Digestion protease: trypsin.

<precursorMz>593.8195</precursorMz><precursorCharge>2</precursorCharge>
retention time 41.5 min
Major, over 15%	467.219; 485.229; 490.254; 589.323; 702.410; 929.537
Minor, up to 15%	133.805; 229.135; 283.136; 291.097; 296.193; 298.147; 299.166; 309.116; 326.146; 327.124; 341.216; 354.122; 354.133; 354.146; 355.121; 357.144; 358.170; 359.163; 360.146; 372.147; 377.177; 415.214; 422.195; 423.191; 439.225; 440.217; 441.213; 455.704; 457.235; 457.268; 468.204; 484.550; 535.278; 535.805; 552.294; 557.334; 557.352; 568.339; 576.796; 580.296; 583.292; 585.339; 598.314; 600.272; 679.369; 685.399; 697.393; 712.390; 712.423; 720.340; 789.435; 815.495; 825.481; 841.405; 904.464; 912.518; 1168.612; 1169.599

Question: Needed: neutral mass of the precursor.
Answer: With 1.00728 as the proton mass, (m/z − 1.00728) × 2 = 1185.624 Da.

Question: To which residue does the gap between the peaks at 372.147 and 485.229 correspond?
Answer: The two peaks differ by 113.082; this matches leucine or isoleucine (L/I), residue mass 113.084.

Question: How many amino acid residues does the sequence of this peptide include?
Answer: Peptide length = 11 residues.

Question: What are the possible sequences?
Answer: EGANILVLSDR, probability 0.99

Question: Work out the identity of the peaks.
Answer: 702.410 = y6; 589.323 = y5; 490.254 = y4; 467.219 = b5-H2O; 485.229 = b5; 929.537 = y8; 815.495 = y7; 580.296 = b6-H2O; 377.177 = y3; 679.369 = b7-H2O; 468.204 = b5-NH3; 457.235 = a5; 598.314 = b6; 354.146 = b4-H2O; 372.147 = b4; 360.146 = y3-NH3; 685.399 = y6-NH3; 355.121 = b4-NH3; 341.216 = internal NIL; 415.214 = internal VLSD; 697.393 = b7; 359.163 = y3-H2O; 912.518 = y8-NH3

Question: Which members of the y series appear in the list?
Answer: y3, y4, y5, y6, y7 and y8.

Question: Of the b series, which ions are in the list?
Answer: b4, b5, b6 and b7.

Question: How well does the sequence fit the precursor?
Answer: The computed m/z is 593.8250; the error is therefore -9.2 ppm.